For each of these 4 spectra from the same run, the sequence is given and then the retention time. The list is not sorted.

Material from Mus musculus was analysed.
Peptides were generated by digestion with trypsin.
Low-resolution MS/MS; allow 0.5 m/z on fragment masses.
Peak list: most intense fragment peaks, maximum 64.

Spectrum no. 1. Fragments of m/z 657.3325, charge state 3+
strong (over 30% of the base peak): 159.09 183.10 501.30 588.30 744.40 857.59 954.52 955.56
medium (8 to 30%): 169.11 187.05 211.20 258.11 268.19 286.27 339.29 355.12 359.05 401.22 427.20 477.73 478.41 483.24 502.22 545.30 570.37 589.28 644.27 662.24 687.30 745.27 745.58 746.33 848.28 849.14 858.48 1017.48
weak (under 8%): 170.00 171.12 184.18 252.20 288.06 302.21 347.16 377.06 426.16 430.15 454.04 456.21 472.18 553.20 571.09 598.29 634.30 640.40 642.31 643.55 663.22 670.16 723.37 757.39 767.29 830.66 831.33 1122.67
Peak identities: y8 = 744.40, y5 = 501.30, Imm-W = 159.09, y10 = 954.52, y6 = 588.30, y9 = 857.59, b2 = 286.27, a2 = 258.11, y10^2 = 477.73, b5 = 662.24, b2-H2O = 268.19, y9 M+1 = 858.48, y8 M+1 = 745.27, y5 M+1 = 502.22, y7 = 687.30, b5-H2O = 644.27, y6 M+1 = 589.28, b6 = 848.28, y5-H2O = 483.24, b3 = 401.22, y6-H2O = 570.37, b11^2 = 642.31, y12 = 1122.67, y3 = 347.16, b5 M+1 = 663.22
Proposed sequence: VWDC[Carbamidomethyl]TWPAPLGVSPGTVK (0.99)
tR = 124.9 min

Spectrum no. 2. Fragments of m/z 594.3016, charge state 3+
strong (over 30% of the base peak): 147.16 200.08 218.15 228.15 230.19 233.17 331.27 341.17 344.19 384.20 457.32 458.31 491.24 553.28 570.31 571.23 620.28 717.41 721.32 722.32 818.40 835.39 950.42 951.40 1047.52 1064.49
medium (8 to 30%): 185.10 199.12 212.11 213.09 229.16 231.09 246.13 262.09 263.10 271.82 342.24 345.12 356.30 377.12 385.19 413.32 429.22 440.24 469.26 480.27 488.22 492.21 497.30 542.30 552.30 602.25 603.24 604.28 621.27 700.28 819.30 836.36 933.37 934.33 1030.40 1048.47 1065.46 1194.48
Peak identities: b2 = 230.19, y4 = 491.24, b4 = 457.32, y5 = 620.28, y2-H2O = 200.08, y2 = 218.15, b5 = 570.31, y6 = 721.32, y1 = 147.16, y7 = 835.39, y8 = 950.42, b3 = 344.19, y3 = 331.27, y6 M+1 = 722.32, y8 M+1 = 951.40, b6 = 717.41, y9 = 1064.49, b4 M+1 = 458.31, y8-NH3 = 933.37, y5-H2O = 602.25, y9 M+1 = 1065.46, y10-NH3 = 1194.48, b2-H2O = 212.11, y5 M+1 = 621.27, b4-NH3 = 440.24, y7 M+1 = 836.36, y4^2 = 246.13, y4 M+1 = 492.21, y8-NH3 M+1 = 934.33, b5-H2O = 552.30
Proposed sequence: TKNLLFNDNTEC[Carbamidomethyl]LAK (0.99)
tR = 76.7 min

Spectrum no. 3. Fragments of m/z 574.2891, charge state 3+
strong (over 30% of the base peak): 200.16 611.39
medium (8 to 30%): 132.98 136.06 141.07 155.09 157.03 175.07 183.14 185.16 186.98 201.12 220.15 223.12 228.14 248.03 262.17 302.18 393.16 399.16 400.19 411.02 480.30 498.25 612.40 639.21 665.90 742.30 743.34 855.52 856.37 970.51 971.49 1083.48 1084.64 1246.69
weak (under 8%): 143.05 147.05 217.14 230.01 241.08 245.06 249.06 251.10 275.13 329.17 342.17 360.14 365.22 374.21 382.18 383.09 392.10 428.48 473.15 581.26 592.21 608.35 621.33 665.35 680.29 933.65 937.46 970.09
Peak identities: a2 = 200.16, y5 = 611.39, y4 = 498.25, y8 = 970.51, y3 = 399.16, y6 = 742.30, y2 = 262.17, Imm-Y = 136.06, y9 = 1083.48, y1 = 175.07, y7 = 855.52, b2 = 228.14, y6 M+1 = 743.34, y1-H2O = 157.03, y9 M+1 = 1084.64, y10 = 1246.69, y4-H2O = 480.30, a3 = 360.14, y2-NH3 = 245.06, y7^2 = 428.48, y3-NH3 = 382.18
Proposed sequence: NIC[Carbamidomethyl]SYIDLMLVHSR (0.99)
tR = 125.2 min

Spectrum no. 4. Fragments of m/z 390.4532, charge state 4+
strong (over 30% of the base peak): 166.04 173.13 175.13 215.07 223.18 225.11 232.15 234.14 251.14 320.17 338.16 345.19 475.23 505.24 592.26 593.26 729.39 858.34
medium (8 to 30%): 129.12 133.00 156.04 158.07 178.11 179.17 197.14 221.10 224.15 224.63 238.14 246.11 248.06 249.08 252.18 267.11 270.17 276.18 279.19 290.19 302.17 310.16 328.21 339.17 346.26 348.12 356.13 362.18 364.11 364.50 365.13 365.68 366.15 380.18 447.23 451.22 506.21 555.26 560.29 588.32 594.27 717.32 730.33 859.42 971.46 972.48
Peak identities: y5 = 592.26, b2 = 251.14, y3 = 345.19, y2 = 232.15, b3 = 338.16, a2 = 223.18, y4 = 505.24, y1 = 175.13, y3^2 = 173.13, y6 = 729.39, b3-H2O = 320.17, y2-NH3 = 215.07, y5 M+1 = 593.26, y7 = 858.34, b8-H2O^2 = 475.23, y6^2 = 365.13, y1-NH3 = 158.07, y8 = 971.46, y6 M+1 = 730.33, y4 M+1 = 506.21, y3-NH3 = 328.21, y8 M+1 = 972.48, a3 = 310.16, b5 = 588.32, y9^2 = 555.26, a5 = 560.29, b4 = 451.22
Proposed sequence: LHSLHLEHSC[Carbamidomethyl]LGR (0.99)
tR = 43.5 min